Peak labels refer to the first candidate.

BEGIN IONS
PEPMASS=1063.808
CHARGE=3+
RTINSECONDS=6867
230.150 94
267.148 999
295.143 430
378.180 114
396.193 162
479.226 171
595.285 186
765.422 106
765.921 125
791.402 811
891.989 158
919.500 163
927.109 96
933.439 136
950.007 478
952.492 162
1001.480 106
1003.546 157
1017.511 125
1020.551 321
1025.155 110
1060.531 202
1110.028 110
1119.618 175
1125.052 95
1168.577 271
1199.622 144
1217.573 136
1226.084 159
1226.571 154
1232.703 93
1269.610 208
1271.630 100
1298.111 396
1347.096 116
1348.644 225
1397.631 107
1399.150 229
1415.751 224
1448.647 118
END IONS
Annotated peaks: 595.285 y6, 791.402 y8, 919.500 y9, 1020.551 y10, 1119.618 y11, 1232.703 y12, 1001.480 y19²⁺, 1347.096 y26²⁺, 1397.631 y27²⁺, 295.143 b2, 396.193 b3, 952.492 y19-H3PO4²⁺, 1060.531 y21-H3PO4²⁺, 1125.052 y22-H3PO4²⁺, 1168.577 y23-H3PO4²⁺, 1226.084 y24-H3PO4²⁺, 1269.610 y25-H3PO4²⁺, 1298.111 y26-H3PO4²⁺, 1348.644 y27-H3PO4²⁺, 1399.150 y28-H3PO4²⁺, 378.180 b3-H2O, 479.226 b4-H2O, 267.148 a2, 230.150 int. TK
Candidate: FFTTGSDSESESSLS(+79.97)GEELVTKPVGGNYGK [possible] or FFTTGSDSESESS(+79.97)LSGEELVTKPVGGNYGK [unlikely] or FFTTGSDSESES(+79.97)SLSGEELVTKPVGGNYGK [unlikely]

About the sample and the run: The study covers Homo sapiens and Mus musculus. Enzyme used for proteolysis: trypsin. MS/MS acquired on Q Exactive.